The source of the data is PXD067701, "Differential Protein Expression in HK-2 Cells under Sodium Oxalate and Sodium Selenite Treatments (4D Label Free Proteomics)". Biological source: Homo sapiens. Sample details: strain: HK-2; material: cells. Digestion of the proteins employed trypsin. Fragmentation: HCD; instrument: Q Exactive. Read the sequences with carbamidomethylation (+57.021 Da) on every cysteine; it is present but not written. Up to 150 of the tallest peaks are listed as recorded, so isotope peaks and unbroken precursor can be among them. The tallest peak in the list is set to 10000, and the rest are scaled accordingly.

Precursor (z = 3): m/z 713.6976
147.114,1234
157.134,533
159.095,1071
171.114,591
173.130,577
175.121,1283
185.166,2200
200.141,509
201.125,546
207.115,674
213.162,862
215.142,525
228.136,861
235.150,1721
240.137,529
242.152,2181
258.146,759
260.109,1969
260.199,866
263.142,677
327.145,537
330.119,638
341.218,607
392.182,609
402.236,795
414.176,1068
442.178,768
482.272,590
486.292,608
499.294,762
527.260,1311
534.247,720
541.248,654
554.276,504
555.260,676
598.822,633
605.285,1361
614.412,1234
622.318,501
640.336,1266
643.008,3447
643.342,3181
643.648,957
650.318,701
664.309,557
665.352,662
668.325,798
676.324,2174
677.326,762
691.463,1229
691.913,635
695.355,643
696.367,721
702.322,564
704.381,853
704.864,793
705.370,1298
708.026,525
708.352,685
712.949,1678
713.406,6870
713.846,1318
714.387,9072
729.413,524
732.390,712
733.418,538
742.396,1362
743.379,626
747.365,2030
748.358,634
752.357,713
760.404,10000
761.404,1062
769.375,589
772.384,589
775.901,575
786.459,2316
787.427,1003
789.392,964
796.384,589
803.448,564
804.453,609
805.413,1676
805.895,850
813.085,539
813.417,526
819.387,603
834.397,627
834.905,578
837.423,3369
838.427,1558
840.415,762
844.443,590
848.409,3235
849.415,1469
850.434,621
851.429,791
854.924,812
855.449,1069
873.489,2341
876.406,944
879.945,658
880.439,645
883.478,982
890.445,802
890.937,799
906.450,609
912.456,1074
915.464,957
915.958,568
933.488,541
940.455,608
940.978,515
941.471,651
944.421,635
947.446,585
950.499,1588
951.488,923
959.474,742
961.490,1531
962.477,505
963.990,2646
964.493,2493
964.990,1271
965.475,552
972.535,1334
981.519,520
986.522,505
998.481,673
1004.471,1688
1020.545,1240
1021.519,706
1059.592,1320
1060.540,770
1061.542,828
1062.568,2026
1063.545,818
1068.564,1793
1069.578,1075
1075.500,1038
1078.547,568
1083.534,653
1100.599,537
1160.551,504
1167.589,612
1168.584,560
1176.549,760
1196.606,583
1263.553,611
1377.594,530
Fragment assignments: 147.114 [y1], 534.247 [y4], 605.285 [y5], 676.324 [y6], 747.365 [y7], 848.409 [y8], 961.490 [y9], 242.152 [b2], 341.218 [b3], 772.384 [b7], 258.146 [y2-H2O], 940.455 [y18-H2O++], 1004.471 [y19-H2O++], 912.456 [b9-H2O], 1160.551 [b11-H2O], 708.026 [precursor-NH3+++], 677.326 [y6 isotope], 849.415 [y8 isotope]
Proposed sequence: IQVQSSEASFTLTAAAEEEK (prob. 99%)
Mods: none; Theoretical neutral mass: 2138.0379 Da; Error: +15.4 ppm; Share of listed intensity explained: 14%; Cleavages seen: 10 of 19; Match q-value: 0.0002; Neutral mass: 2138.071 Da; Order taken from the database: I1-Q2, Q4-E7, A8-T11
Probable second peptide in the scan: YVELFLNSTAGASGGAYEHR (3+), giving 175.121 [y1], 263.142 [b2], 876.406 [y8], 947.446 [y9], 1075.500 [y11], 1176.549 [y12]